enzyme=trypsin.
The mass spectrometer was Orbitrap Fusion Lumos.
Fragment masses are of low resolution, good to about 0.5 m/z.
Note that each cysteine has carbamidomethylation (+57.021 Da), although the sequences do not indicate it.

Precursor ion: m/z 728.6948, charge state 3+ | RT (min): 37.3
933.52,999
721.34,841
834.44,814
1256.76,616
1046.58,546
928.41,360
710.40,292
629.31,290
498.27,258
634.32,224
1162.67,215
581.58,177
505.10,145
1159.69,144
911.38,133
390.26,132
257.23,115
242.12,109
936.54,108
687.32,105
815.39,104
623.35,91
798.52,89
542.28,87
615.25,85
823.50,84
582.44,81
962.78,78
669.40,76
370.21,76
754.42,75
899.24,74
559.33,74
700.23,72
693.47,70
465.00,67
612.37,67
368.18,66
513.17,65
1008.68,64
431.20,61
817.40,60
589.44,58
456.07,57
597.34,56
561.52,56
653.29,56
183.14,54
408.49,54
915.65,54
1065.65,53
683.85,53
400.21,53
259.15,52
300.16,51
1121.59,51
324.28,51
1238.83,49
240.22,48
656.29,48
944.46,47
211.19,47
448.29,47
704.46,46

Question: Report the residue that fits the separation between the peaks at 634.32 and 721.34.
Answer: With a residue mass of 87.03, serine (S) matches the gap of 87.02.

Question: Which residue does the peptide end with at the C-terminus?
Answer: That is arginine (R).

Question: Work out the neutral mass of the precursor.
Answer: Result 2183.063 Da; calc: (m/z − 1.00728) × 3.

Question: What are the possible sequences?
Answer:
1) (+42.01)-AQQQMGNQPLIVLSEDSQR, 99%

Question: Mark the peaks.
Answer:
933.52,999 y8
721.34,841 y6
834.44,814 y7
1256.76,616 y11
1046.58,546 y9
928.41,360 b8
710.40,292 n/a
629.31,290 b5
498.27,258 b4
634.32,224 y5
1162.67,215 n/a
581.58,177 n/a
505.10,145 n/a
1159.69,144 y10
911.38,133 b8-17
390.26,132 y3
257.23,115 n/a
242.12,109 b2
936.54,108 n/a
687.32,105 n/a
815.39,104 n/a
623.35,91 n/a
798.52,89 n/a
542.28,87 n/a
615.25,85 n/a
823.50,84 n/a
582.44,81 n/a
962.78,78 n/a
669.40,76 b6-17
370.21,76 b3
754.42,75 n/a
899.24,74 n/a
559.33,74 n/a
700.23,72 n/a
693.47,70 n/a
465.00,67 n/a
612.37,67 b5-17
368.18,66 n/a
513.17,65 b9^2
1008.68,64 n/a
431.20,61 n/a
817.40,60 y7-17
589.44,58 n/a
456.07,57 n/a
597.34,56 n/a
561.52,56 n/a
653.29,56 n/a
183.14,54 n/a
408.49,54 n/a
915.65,54 n/a
1065.65,53 n/a
683.85,53 n/a
400.21,53 n/a
259.15,52 n/a
300.16,51 n/a
1121.59,51 b10-17
324.28,51 n/a
1238.83,49 n/a
240.22,48 n/a
656.29,48 n/a
944.46,47 n/a
211.19,47 n/a
448.29,47 n/a
704.46,46 n/a